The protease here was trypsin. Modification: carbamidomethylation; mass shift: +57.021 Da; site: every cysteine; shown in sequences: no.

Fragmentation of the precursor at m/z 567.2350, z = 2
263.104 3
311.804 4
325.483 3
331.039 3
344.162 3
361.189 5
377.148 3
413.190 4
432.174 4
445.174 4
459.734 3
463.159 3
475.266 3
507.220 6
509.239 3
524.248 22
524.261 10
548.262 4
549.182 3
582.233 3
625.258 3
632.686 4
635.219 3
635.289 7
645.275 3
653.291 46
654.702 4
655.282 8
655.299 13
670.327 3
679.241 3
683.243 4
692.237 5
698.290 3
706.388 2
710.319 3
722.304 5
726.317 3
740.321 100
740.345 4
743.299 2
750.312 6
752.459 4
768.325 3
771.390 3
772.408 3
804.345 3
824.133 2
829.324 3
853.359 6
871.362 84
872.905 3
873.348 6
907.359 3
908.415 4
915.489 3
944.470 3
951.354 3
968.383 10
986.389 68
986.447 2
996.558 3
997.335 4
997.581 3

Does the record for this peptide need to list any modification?
No, none to report.

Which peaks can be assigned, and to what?
361.189 y3 +GER | 524.248 y4 +Y | 653.291 y5 +E | 740.321 y6 +S | 871.362 y7 +M | 986.389 y8 +D | 263.104 b2 +FD | 344.162 y3-NH3 | 507.220 y4-NH3 | 635.289 y5-H2O | 722.304 y6-H2O | 853.359 y7-H2O | 968.383 y8-H2O | 463.159 b4-H2O

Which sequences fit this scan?
FDMSEYGER
ID confidence: very strong
Competing matches: nothing close

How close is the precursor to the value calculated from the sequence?
m/z (calc) = 567.2320; error = +5.2 ppm.

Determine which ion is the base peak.
m/z 740.321 is identified as y6, representing the last 6 residues (SEYGER), charge 1+.